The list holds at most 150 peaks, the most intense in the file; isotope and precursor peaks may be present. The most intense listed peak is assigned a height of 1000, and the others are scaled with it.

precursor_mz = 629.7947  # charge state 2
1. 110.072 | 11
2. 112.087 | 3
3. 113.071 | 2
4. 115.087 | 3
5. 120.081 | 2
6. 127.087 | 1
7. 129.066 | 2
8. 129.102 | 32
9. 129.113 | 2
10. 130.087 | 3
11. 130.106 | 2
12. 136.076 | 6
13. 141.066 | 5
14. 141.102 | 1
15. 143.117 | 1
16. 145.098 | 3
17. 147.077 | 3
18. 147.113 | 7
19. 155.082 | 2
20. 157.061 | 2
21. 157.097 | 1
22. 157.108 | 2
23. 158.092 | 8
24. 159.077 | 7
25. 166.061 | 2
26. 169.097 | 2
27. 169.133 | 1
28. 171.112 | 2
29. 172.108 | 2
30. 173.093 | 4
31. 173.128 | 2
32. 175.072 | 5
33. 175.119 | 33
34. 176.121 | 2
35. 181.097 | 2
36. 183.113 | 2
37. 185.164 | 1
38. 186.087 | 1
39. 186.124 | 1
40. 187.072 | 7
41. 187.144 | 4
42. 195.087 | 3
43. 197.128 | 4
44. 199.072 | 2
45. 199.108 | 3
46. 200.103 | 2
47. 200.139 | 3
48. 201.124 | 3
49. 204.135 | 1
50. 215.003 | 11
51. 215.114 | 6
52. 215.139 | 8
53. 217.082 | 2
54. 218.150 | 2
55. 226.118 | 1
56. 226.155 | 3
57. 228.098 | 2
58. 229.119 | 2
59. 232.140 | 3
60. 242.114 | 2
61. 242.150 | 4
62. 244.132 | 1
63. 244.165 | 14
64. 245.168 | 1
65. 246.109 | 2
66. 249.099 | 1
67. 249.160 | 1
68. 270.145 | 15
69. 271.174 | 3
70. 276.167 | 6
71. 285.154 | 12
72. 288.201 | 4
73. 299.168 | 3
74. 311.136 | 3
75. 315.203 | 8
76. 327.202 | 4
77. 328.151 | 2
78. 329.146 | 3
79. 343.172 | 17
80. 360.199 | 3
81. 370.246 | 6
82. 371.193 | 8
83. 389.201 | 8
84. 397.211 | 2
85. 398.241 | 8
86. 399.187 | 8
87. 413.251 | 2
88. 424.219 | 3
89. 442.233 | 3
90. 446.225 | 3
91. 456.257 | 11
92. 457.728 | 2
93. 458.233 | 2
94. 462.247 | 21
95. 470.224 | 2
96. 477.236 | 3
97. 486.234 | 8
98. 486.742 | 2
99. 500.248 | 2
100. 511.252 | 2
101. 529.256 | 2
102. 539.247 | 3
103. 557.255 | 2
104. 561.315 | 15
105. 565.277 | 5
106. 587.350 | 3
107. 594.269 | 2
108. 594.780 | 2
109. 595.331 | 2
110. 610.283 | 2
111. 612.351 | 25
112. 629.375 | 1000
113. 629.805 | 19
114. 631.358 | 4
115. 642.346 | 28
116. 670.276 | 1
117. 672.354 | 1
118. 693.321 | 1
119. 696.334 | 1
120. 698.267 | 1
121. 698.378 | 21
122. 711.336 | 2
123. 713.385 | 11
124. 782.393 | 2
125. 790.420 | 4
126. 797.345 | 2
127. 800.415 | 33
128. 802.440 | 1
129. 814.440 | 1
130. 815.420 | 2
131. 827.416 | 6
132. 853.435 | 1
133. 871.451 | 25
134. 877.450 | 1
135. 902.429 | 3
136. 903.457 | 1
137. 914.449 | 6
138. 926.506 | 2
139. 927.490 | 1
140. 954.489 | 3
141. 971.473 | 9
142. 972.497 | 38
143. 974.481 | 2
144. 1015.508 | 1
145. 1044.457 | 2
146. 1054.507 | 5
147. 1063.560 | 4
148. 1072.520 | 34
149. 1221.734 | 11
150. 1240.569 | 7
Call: ADTGSEHVWTR
Probability correct: 0.99
PTMs: none
Formula: C53H79N17O19
Explained intensity: 12%
Protein: Peptidase A1 domain-containing protein (LOC104583891, I1IFX1)
Position in protein: 117-127
Taxon: Brachypodium distachyon
Neutral mass: 1257.575 Da
Order taken from the database: A1-D2
Peak identities:
* 110.07 = immonium H
* 112.09 = immonium R-NH3
* 129.11 = immonium R
* 157.11 = y1-H2O
* 158.09 = y1-NH3
* 159.08 = a2
* 175.12 = y1
* 176.12 = y1 iso1
* 187.07 = b2
* 228.10 = internal TGS-H2O
* 246.11 = internal TGS
* 276.17 = y2
* 457.73 = y7 2+
* 458.23 = y7 2+ iso1
* 462.25 = y3
* 477.24 = y8-H2O 2+
* 486.23 = y8 2+
* 561.32 = y4
* 698.38 = y5
* 797.35 = b8
* 827.42 = y6
* 914.45 = y7
* 971.47 = y8
* 1054.51 = y9-H2O
* 1072.52 = y9

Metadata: Derived from Brachypodium distachyon. Sample details: material: leaf; health: healthy; extract: co-immunoprecipitation eluate, in-gel trypsin digest. Cleavage enzyme: trypsin. The mass spectrometer was Q Exactive HF. Peaks come from MaxQuant's processed lists, in which most multiply charged fragments are given as 1+.